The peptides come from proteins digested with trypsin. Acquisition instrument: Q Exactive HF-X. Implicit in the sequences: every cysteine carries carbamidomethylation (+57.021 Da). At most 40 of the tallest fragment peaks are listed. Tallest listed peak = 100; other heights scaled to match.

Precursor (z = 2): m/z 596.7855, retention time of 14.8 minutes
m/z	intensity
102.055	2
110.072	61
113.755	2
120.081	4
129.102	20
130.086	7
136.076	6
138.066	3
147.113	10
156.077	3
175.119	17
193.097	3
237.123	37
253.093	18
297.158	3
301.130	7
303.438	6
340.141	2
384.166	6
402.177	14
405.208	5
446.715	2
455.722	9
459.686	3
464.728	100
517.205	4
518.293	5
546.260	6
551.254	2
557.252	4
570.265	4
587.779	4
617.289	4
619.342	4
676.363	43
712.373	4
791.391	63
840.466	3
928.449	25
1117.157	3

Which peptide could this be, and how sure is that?
TYHDGTITER
How sure: 99%
Other contenders: n/a

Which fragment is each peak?
mz,ion
102.055,imm(E)
110.072,imm(H)
136.076,imm(Y)
175.119,y1
237.123,a2
253.093,int(HD)
301.130,int(YH)
384.166,b3-H2O
402.177,b3
405.208,y3
455.722,y8-H2O++
464.728,y8++
517.205,b4
518.293,y4
546.260,y9++
587.779,precursor-H2O++
619.342,y5
676.363,y6
791.391,y7
928.449,y8

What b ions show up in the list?
b3 and b4.

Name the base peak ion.
mz=464.728; ion=y8++; description=the last 8 residues (HDGTITER), charge 2+